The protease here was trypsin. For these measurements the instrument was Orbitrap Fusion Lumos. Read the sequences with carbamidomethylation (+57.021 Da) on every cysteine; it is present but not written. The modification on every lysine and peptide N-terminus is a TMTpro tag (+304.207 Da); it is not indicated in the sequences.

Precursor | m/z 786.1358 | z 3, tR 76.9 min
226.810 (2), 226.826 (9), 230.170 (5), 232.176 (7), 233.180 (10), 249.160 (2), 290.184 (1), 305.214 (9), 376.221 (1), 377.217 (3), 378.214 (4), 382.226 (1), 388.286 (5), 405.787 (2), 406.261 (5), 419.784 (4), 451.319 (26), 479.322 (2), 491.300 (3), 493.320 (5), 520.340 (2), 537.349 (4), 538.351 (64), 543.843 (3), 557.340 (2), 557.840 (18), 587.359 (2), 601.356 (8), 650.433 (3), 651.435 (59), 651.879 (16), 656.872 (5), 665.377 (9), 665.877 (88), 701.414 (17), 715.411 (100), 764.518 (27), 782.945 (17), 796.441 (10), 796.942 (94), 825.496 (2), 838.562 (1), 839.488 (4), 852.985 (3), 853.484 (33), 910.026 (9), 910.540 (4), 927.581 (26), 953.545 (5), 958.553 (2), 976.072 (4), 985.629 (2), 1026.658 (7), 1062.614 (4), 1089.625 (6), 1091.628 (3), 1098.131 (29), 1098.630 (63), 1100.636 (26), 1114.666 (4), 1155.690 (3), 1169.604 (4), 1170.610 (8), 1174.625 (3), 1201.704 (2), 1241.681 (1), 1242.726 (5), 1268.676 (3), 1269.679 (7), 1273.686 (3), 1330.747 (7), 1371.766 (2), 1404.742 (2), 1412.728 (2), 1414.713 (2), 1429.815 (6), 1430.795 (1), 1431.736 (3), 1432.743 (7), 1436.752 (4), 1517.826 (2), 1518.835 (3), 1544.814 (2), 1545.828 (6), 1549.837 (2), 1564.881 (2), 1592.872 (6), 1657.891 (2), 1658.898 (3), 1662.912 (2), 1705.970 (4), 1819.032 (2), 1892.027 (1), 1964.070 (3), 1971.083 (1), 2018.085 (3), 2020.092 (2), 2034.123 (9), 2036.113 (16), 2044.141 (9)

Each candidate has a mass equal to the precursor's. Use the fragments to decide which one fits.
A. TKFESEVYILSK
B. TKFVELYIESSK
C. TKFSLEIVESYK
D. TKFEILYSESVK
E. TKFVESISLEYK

A = TKFESEVYILSK.

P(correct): 99%
Fragment assignments: 305.214 tag ion | 376.221 internal-VYI | 406.261 b1 | 419.784 b2²⁺ | 451.319 y1 | 493.320 b3²⁺ | 520.340 y2-H2O | 538.351 y2 | 557.840 b4²⁺ | 601.356 b5²⁺ | 651.435 y3 | 656.872 b6-H2O²⁺ | 665.877 b6²⁺ | 715.411 b7²⁺ | 764.518 y4 | 796.942 b8²⁺ | 838.562 b2 | 853.484 b9²⁺ | 910.026 b10²⁺ | 927.581 y5 | 953.545 b11²⁺ | 976.072 y11²⁺ | 985.629 b3 | 1026.658 y6 | 1114.666 b4 | 1155.690 y7 | 1201.704 b5 | 1242.726 y8 | 1330.747 b6 | 1371.766 y9 | 1429.815 b7 | 1518.835 y10 | 1564.881 a8 | 1592.872 b8 | 1705.970 b9 | 1819.032 b10